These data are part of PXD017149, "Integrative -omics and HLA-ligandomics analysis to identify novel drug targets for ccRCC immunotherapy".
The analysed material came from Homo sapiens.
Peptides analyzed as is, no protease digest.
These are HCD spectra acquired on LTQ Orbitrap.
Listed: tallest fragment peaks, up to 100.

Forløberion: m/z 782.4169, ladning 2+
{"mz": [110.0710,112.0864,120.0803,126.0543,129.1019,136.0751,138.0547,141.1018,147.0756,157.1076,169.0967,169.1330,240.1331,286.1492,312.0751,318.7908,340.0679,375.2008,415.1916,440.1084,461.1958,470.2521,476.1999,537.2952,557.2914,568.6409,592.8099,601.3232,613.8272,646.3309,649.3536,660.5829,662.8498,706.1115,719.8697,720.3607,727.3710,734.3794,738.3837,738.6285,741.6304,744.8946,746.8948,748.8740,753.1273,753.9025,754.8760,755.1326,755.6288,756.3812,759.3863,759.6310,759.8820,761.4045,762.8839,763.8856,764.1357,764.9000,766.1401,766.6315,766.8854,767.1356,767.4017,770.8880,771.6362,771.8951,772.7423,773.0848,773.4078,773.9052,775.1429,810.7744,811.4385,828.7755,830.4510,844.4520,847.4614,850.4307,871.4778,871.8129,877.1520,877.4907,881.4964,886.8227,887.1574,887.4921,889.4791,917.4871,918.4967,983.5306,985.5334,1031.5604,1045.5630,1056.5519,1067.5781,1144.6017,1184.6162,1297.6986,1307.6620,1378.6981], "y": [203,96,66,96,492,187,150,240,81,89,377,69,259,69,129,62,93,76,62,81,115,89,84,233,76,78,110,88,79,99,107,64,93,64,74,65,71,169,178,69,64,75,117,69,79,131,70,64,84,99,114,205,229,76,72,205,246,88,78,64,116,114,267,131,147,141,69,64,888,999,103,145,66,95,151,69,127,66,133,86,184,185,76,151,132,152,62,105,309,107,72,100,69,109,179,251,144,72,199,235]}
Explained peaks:
y(7)	734.3794
y(8) +L	847.4614
y(9) +A	918.4967
y(12)++ +YSR	662.8498
y(14)++ +PA	746.8948
b(2) +AP	169.0967
b(3) +A	240.1331
b(6) +YSR	646.3309
b(8) +AL	830.4510
b(9) +S	917.4871
b(10)++ +R	537.2952
b(11)++ +Q	601.3232
b(14)++ +LSS	744.8946
y(11)-NH3	1144.6017
y(12)-NH3	1307.6620
y(13)-NH3	1378.6981
y(14)-NH3++	738.3837
b(10)-NH3	1056.5519
b(11)-NH3	1184.6162
b(11)-NH3++	592.8099
b(12)-NH3	1297.6986
b(12)-NH3++	649.3536
a(2)	141.1018
prec-H2O++	773.4078
prec-NH3++	773.9052
immonium R-NH3	112.0864
immonium Y	136.0751
Candidate peptides:
#1 APAYSRALSRQLSSG | 0.99
Chemical formula: C66H110N22O22 | Calculated monoisotopic mass: 1562.8165 Da | Error: +1.8 ppm | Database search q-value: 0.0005 | Source protein: Heat shock protein beta-1 (HSPB1, P04792) | Location: 70-84 | Stretches of unproven order: Y4-R6, L12-S14